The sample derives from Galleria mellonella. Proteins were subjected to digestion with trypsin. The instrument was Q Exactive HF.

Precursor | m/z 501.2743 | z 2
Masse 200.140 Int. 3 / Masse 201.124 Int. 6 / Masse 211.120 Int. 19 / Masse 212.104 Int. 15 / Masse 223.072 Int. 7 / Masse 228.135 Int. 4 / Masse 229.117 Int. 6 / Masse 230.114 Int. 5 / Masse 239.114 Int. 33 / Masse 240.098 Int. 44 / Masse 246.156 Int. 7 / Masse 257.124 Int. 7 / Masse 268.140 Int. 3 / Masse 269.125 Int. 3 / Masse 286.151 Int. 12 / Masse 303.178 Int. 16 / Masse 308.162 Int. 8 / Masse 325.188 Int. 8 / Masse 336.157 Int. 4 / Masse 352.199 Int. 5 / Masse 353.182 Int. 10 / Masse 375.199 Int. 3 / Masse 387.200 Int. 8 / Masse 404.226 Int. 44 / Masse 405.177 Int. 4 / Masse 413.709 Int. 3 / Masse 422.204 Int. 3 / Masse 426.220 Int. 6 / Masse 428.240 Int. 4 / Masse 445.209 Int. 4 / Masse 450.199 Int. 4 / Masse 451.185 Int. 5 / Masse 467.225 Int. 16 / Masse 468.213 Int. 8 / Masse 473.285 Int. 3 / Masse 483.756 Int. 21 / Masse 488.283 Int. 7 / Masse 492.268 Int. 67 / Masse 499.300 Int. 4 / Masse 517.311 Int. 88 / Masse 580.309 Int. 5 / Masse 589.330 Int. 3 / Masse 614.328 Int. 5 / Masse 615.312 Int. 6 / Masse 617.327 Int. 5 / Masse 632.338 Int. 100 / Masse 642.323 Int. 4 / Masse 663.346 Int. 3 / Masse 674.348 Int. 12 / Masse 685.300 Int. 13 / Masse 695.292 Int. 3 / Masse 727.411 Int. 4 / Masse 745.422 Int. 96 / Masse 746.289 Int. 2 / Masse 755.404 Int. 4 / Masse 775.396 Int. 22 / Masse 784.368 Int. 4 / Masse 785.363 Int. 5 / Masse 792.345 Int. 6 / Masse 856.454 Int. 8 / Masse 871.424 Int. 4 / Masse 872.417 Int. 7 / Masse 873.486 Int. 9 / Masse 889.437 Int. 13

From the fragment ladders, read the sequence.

Converting the precursor at m/z 501.2743 (2+) to neutral mass gives 1000.534 Da.

Starting from water plus a proton (19.018), the y series reads from the C-terminus:
y2 303.178: +284.160 = a gap, perhaps Q + R
y3 404.226: +101.048 = T
y4 517.311: +113.085 = L/I
y5 632.338: +115.027 = D
y6 745.422: +113.084 = L/I
y7 873.486: +128.064 = Q
Interval from the last y ion to the full peptide (MH+): 128.06 = Q

Together the steps give QQLDLT<gap 284.160>, with each open stretch written as its mass. L is written for L/I.

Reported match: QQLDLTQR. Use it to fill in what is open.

QR accounts for the 284.160 gap (calc. 284.160).
Calculated mass 1000.530 Da; observed 1000.534 Da.

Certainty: 99%
Marked peaks:
m/z 201.124: int. LD-CO
m/z 212.104: int. TQ-H2O
m/z 229.117: int. LD
m/z 230.114: int. TQ
m/z 239.114: b2-H2O
m/z 240.098: b2-NH3
m/z 257.124: b2
m/z 286.151: y2-NH3
m/z 303.178: y2
m/z 308.162: y5-NH3(2+)
m/z 352.199: b3-H2O
m/z 353.182: b3-NH3
m/z 387.200: y3-NH3
m/z 404.226: y3
m/z 428.240: y7-H2O(2+)
m/z 467.225: b4-H2O
m/z 468.213: b4-NH3
m/z 492.268: parent-H2O(2+)
m/z 499.300: y4-H2O
m/z 517.311: y4
m/z 580.309: b5-H2O
m/z 614.328: y5-H2O
m/z 615.312: y5-NH3
m/z 632.338: y5
m/z 727.411: y6-H2O
m/z 745.422: y6
m/z 856.454: y7-NH3
m/z 873.486: y7